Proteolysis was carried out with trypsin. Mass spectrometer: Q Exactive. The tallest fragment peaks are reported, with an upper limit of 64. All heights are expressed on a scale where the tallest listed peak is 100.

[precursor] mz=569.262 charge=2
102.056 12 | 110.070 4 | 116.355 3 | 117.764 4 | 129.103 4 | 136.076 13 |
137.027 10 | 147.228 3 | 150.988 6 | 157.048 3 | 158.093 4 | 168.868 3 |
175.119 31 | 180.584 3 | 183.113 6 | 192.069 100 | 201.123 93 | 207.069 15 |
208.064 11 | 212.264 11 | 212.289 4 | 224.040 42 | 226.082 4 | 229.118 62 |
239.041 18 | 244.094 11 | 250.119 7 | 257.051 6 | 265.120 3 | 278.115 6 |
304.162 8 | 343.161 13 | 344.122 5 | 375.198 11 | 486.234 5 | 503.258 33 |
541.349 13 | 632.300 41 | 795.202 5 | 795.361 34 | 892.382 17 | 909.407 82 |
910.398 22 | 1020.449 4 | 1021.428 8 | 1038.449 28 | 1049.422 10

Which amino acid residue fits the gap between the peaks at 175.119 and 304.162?
With a residue mass of 129.043, glutamate (E) matches the gap of 129.043.

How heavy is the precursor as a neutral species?
From (m/z − 1.00728) × 2 we get 1136.509 Da.

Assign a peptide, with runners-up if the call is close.
VENYEQAER, very high, 99%

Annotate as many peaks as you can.
175.119 y1, 304.162 y2, 375.198 y3, 503.258 y4, 632.300 y5, 795.361 y6, 909.407 y7, 1038.449 y8, 229.118 b2, 343.161 b3, 158.093 y1-NH3, 486.234 y4-NH3, 892.382 y7-NH3, 1021.428 y8-NH3, 201.123 a2, 226.082 internal-EN-H2O, 244.094 internal-EN, 250.119 internal-NY-CO, 278.115 internal-NY, 102.056 imm. E, 136.076 imm. Y

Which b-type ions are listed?
b2 and b3.

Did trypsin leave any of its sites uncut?
There are none.

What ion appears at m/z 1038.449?
The ion y8 gives the peak at m/z 1038.449; it corresponds to the last 8 residues (ENYEQAER), charge 1+.

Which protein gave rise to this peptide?
Glutamate-1-semialdehyde 2,1-aminomutase 2 (gsaB, P71084), residues 366 to 374.